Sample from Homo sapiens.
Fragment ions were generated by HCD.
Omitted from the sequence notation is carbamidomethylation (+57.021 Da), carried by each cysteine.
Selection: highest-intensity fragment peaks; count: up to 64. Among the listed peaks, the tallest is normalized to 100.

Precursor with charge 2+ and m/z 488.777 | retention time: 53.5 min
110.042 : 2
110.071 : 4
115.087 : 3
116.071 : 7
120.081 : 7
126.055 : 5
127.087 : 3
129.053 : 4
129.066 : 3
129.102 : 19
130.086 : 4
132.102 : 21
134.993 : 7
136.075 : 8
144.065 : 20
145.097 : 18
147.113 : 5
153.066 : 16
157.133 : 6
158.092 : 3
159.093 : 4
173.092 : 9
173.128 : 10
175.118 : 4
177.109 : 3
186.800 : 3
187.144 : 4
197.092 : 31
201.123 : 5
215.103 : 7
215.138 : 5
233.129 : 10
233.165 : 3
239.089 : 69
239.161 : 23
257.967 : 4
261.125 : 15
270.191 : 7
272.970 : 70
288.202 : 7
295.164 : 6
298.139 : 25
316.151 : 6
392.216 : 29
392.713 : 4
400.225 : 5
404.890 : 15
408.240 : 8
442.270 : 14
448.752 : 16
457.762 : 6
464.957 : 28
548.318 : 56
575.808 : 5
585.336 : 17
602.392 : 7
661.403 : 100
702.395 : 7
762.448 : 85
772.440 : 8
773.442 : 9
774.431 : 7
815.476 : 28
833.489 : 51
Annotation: 132.102 (y1), 295.164 (y2), 392.216 (y3), 548.318 (y4), 661.403 (y5), 762.448 (y6), 833.489 (y7), 144.065 (b1), 215.103 (b2), 316.151 (b3), 585.336 (b5), 815.476 (y7-18), 408.240 (y7-18^2+), 197.092 (b2-18), 298.139 (b3-18), 116.071 (a1), 145.097 (int(AT-28)), 173.092 (int(AT)), 187.144 (int(TL-28)), 215.138 (int(TL)), 233.129 (int(PY-28)), 261.125 (int(PY)), 270.191 (int(LR)), 136.075 (imm(Y))
Possible identities:
  (ac)-TATLRPYL (99%)
Elemental formula: C45H73N11O13; Calculated monoisotopic mass: 975.5389 Da; Matched intensity: 57%; Backbone bonds with an ion: 7 of 7; Taxon: Homo sapiens; Observed mass: 975.539 Da